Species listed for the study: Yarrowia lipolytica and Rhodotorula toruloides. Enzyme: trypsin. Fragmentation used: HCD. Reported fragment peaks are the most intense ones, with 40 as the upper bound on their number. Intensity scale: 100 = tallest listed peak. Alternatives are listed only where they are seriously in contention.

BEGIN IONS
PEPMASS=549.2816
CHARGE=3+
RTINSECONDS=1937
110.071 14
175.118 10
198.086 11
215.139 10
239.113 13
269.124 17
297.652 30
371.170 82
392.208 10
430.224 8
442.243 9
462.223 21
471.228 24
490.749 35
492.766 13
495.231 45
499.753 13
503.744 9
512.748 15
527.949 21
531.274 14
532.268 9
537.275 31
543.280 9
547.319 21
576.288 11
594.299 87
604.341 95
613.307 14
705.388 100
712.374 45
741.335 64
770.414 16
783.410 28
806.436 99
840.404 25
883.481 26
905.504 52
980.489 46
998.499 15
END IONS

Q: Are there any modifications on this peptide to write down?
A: Yes, record oxidation on M7.

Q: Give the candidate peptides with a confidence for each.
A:
#1 HTGAQVM(+15.99)VTTGGTTLR [confident]

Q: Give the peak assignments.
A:
110.071,imm. H
175.118,y1
215.139,internal TL
239.113,b2
297.652,b6^2
371.170,b7^2
462.223,b9-H2O^2
471.228,b9^2
495.231,b5
512.748,b10-H2O^2
527.949,precursor-CH4SO^3
543.280,precursor-H2O^3
547.319,y5
576.288,b6-H2O
594.299,b6
604.341,y6
705.388,y7
741.335,b7
806.436,y8
840.404,b8
905.504,y9